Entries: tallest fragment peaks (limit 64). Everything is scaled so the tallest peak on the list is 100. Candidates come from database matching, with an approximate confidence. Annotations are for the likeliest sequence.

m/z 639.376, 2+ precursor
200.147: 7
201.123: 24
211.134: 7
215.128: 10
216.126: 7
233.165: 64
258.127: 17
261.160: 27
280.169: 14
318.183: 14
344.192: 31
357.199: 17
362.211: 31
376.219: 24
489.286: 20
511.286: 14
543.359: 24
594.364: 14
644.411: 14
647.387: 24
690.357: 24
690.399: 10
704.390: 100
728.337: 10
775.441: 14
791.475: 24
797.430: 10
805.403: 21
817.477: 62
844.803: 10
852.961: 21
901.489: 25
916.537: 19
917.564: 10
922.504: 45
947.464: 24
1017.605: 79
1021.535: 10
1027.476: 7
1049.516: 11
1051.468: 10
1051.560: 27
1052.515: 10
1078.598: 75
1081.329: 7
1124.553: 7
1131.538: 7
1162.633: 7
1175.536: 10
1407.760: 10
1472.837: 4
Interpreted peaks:
mz,ion
233.165,a2
261.160,b2
344.192,b3-H2O
362.211,b3
376.219,y4
704.390,y8
817.477,y9
916.537,y10
1017.605,y11
Best match: FITVLGSALAASK - 90%
Elemental formula: C59H100N14O17
Calculated monoisotopic mass: 1276.7391 Da
Intensity explained: 39%
Bond coverage: 5 of 12
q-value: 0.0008
Neutral mass: 1276.737 Da

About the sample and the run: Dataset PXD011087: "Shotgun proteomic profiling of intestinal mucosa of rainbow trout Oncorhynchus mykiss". Sample from Oncorhynchus mykiss. Experimental condition: material: posterior intestinal mucosa; treatment: Yersinia ruckeri biotype 2 (A7959-11) bath exposure; time: 3 days post exposure; extract: FASP tryptic digest. Protease used: trypsin. The peptides were measured on TripleTOF 5600.